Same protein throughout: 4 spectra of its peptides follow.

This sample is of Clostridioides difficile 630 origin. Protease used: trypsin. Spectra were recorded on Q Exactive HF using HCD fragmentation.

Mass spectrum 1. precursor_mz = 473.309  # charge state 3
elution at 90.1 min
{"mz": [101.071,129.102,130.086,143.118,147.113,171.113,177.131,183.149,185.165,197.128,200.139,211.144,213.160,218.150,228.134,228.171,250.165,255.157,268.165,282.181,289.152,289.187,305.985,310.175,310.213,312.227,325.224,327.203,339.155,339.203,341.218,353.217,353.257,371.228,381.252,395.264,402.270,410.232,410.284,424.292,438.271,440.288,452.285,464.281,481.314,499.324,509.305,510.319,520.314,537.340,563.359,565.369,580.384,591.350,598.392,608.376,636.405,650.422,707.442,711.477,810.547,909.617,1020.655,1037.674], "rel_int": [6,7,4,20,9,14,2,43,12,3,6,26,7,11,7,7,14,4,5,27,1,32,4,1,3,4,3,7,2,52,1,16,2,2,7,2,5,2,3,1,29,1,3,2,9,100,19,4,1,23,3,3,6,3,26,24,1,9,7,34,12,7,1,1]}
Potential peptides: {"VAPIQVVIVPIAAK": 0.99}
Fragment ions: y1+ 147.113 | y2+ 218.150 | y3+ 289.187 | y4+ 402.270 | y5+ 499.324 | y5++ 250.165 | y6+ 598.392 | y7+ 711.477 | y8+ 810.547 | y9+ 909.617 | y10+ 1037.674 | y13+++ 440.288 | b2+ 171.113 | b3+ 268.165 | b4+ 381.252 | b5+ 509.305 | b6+ 608.376 | b7+ 707.442 | y1-H2O+ 129.102 | y1-NH3+ 130.086 | y2-H2O+ 200.139 | y10-NH3+ 1020.655 | b6-NH3+ 591.350 | a2+ 143.118 | a4+ 353.257 | a5+ 481.314 | a6+ 580.384 | int(PI-CO) 183.149 | int(VI-CO) 185.165 | int(VP) 197.128 | int(PI) 211.144 | int(VI) 213.160 | int(QV) 228.134 | int(API) 282.181 | int(IVP) 310.213 | int(VVI) 312.227 | int(QVV) 327.203 | int(PIQ) 339.203 | int(IQV) 341.218 | int(PIAA) 353.217 | int(PIQV) 438.271 | int(PIQVV) 537.340 | int(PIQVVI) 650.422 | imm Q 101.071

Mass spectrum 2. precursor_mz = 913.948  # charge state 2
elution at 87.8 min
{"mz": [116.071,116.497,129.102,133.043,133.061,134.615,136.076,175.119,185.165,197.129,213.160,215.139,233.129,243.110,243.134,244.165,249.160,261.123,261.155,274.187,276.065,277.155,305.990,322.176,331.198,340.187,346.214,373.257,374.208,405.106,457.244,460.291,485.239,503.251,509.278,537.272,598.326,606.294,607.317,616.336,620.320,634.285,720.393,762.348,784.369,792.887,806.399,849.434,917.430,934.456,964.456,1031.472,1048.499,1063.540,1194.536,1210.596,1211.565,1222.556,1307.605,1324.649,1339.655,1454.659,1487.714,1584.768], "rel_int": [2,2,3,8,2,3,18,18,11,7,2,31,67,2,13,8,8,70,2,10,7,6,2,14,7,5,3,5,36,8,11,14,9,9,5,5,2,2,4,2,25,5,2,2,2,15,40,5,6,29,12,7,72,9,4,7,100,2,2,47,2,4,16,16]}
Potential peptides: {"ELPYLYNQWC[+57.0215]SVVR": 0.99}
Fragment ions: y1+ 175.119 | y2+ 274.187 | y3+ 373.257 | y4+ 460.291 | y5+ 620.320 | y6+ 806.399 | y7+ 934.456 | y8+ 1048.499 | y9+ 1211.565 | y10+ 1324.649 | y11+ 1487.714 | y12+ 1584.768 | y12++ 792.887 | y13++ 849.434 | b2+ 243.134 | b3+ 340.187 | b4+ 503.251 | b5+ 616.336 | y7-NH3+ 917.430 | y8-NH3+ 1031.472 | y9-NH3+ 1194.536 | y12-NH3++ 784.369 | b3-H2O+ 322.176 | b4-H2O+ 485.239 | b5-H2O+ 598.326 | a2+ 215.139 | int(PY-CO) 233.129 | int(NQ) 243.110 | int(YL-CO) 249.160 | int(PY) 261.123 | int(YL) 277.155 | int(LPY) 374.208 | int(PYLY) 537.272 | imm C(cam) 133.043 | imm Y 136.076
Probable second peptide in the scan: VLC[+57.0215]DEFVDELEFSPK (2+), giving b2+ 213.160 | y2+ 244.165 | y3+ 331.198 | y6+ 720.393 | y9+ 1063.540 | y10+ 1210.596

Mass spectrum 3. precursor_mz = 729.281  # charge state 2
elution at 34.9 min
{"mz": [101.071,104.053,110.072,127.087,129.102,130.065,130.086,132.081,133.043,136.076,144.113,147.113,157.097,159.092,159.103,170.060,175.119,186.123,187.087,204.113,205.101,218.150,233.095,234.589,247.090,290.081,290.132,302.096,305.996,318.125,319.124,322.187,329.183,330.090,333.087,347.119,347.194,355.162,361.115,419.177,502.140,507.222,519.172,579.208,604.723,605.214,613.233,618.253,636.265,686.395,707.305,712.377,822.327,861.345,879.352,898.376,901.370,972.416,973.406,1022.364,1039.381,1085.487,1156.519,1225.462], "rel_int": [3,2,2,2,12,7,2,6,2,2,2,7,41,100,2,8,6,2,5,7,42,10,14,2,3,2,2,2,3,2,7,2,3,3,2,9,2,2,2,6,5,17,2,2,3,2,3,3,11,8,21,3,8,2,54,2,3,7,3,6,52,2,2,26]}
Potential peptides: {"TMWC[+57.0215]GDAEC[+57.0215]EAK": 0.99}
Fragment ions: y1+ 147.113 | y2+ 218.150 | y3+ 347.194 | y4+ 507.222 | y5+ 636.265 | y6+ 707.305 | y7+ 822.327 | y8+ 879.352 | y9+ 1039.381 | y10+ 1225.462 | y10++ 613.233 | b2+ 233.095 | b3+ 419.177 | b4+ 579.208 | y1-H2O+ 129.102 | y1-NH3+ 130.086 | y3-H2O+ 329.183 | y5-H2O+ 618.253 | y8-H2O+ 861.345 | y9-NH3+ 1022.364 | y10-NH3++ 604.723 | a2+ 205.101 | int(EC[+57.0215]) 290.081 | int(MW-CO) 290.132 | int(MW) 318.125 | int(WC[+57.0215]-CO) 319.124 | int(C[+57.0215]GD) 333.087 | int(WC[+57.0215]) 347.119 | int(AEC[+57.0215]) 361.115 | imm M 104.053 | imm C(cam) 133.043 | imm W 159.092

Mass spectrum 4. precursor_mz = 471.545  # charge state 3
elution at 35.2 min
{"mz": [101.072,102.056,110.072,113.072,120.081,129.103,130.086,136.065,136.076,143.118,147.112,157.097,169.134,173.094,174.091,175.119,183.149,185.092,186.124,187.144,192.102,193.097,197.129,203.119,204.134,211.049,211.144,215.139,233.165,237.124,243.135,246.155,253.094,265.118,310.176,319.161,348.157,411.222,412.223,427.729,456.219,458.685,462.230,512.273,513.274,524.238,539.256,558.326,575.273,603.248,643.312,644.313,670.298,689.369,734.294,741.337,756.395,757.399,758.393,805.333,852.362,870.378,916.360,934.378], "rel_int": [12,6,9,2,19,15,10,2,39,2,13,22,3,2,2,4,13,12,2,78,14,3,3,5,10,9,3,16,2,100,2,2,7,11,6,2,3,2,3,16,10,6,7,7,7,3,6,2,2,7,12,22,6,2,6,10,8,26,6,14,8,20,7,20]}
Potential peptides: {"TYTIEAMM[+15.9949]HDGK": 0.95}
Fragment ions: y1+ 147.112 | y2+ 204.134 | y3+ 319.161 | y4+ 456.219 | y6+ 734.294 | y7+ 805.333 | y8+ 934.378 | y9++ 524.238 | b2+ 265.118 | y1-H2O+ 129.103 | y1-NH3+ 130.086 | y2-H2O+ 186.124 | y5-CH4SO+ 539.256 | y6-CH4SO+ 670.298 | y7-CH4SO+ 741.337 | y8-CH4SO+ 870.378 | y8-H2O+ 916.360 | y8-H2O++ 458.685 | b3-H2O+ 348.157 | a2+ 237.124 | imm E 102.056 | imm H 110.072 | imm Y 136.076

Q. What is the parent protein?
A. Proline--tRNA ligase 2 (proS2, Q18CD7).

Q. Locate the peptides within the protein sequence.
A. ELPYLYNQWCSVVR (134-147), TYTIEAMMHDGK (216-227), VAPIQVVIVPIAAK (290-303), TMWCGDAECEAK (430-441).

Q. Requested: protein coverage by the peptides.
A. 52 out of 481 residues (11%).